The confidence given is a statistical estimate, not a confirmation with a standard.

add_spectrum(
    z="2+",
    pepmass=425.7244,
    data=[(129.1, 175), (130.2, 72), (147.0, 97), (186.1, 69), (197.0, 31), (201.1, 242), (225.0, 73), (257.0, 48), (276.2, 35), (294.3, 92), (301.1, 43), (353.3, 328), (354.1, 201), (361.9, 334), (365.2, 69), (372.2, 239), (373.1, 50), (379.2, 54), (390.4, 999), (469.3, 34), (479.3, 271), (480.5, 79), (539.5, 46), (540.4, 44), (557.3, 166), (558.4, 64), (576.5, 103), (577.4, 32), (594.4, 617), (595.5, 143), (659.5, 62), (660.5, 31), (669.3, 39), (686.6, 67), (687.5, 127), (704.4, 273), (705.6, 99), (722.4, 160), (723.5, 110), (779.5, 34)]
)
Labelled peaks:
294.3,y2+
365.2,y3+
479.3,y4+
594.4,y5+
722.4,y6+
361.9,y6++
779.5,y7+
390.4,y7++
129.1,b2+
372.2,b4+
557.3,b6+
704.4,b7+
276.2,y2-H2O+
469.3,b5-NH3+
687.5,b7-NH3+
373.1,b4+ 13C
480.5,y4+ 13C
558.4,b6+ 13C
595.5,y5+ 13C
705.6,b7+ 13C
Top candidate: AGKDNAFK
Confidence: 99%
Also possible: none
Modified residues: none
Share of listed intensity explained: 69%
Bond coverage: 7 of 7
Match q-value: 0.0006
Precursor neutral mass: 849.434 Da
Residues whose order the peaks leave open: none

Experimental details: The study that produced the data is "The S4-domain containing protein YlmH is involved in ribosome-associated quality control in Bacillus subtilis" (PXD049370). Taxon: Bacillus subtilis subsp. subtilis str. 168. Sample conditions: strain: 168; material: cells; medium: LB; extract: anti-FLAG affinity pull-down, in-gel tryptic digest. Digestion was done with trypsin. What were the spectra measured on? Q Exactive Plus. The fragment scans are low resolution (about ±0.5 m/z).